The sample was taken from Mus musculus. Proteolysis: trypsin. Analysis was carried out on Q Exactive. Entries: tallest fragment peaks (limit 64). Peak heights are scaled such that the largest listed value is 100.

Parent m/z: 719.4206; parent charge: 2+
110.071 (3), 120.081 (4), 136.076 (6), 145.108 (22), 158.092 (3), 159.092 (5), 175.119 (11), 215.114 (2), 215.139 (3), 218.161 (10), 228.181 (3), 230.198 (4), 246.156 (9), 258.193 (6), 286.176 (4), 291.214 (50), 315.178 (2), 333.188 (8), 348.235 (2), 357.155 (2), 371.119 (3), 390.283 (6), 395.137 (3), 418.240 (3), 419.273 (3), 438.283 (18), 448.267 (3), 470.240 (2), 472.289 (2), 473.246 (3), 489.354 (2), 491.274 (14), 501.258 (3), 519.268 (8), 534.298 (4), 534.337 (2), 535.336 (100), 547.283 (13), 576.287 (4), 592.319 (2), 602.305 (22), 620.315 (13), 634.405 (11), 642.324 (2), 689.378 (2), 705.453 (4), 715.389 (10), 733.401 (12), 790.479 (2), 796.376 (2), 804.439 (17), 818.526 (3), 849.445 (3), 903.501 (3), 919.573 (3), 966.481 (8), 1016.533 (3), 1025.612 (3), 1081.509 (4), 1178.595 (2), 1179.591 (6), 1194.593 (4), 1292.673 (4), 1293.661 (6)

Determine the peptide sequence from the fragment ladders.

Charge 2+ and m/z 719.4206 put the neutral mass of the precursor at 1436.827 Da.

y ladder as read from the C-terminus, with water plus a proton (19.018) as the base:
y1 291.214: +272.196 = K(+144.10)
y2 438.283: +147.069 = F
y3 535.336: +97.053 = P
y4 634.405: +99.069 = V
y6 818.526: +184.121 = tentatively A + L/I, order unknown
y7 919.573: +101.047 = T
Final y -> MH+: 518.26 = an unassigned stretch

For the b series, read from the N-terminus and start from a proton (1.007):
b1 246.156: +245.149 = T with the terminal +144.10
b2 333.188: +87.032 = S
b3 519.268: +186.080 = W
b4 620.315: +101.047 = T
b5 733.401: +113.086 = L/I
b6 804.439: +71.038 = A
b7 903.501: +99.062 = V
How far from the last b ion to MH+ minus water? 516.32 = an unassigned stretch

Record: peptide [iTRAQ4plex]-TSWTLAVPFK[iTRAQ4plex], matched; mass 1436.827 Da, calculated. Caveat: nothing in these steps tells L from I.

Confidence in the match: 0.99
Annotation: 535.336: y3 | 291.214: y1 | 602.305: b4-H2O | 145.108: tag ion | 438.283: y2 | 804.439: b6 | 491.274: a3 | 620.315: b4 | 733.401: b5 | 634.405: y4 | 218.161: a1 | 715.389: b5-H2O | 246.156: b1 | 519.268: b3 | 333.188: b2 | 159.092: immonium W | 286.176: internal TLA | 120.081: immonium F | 818.526: y6 | 215.139: internal TL | 919.573: y7 | 903.501: b7 | 501.258: b3-H2O | 315.178: b2-H2O | 592.319: a4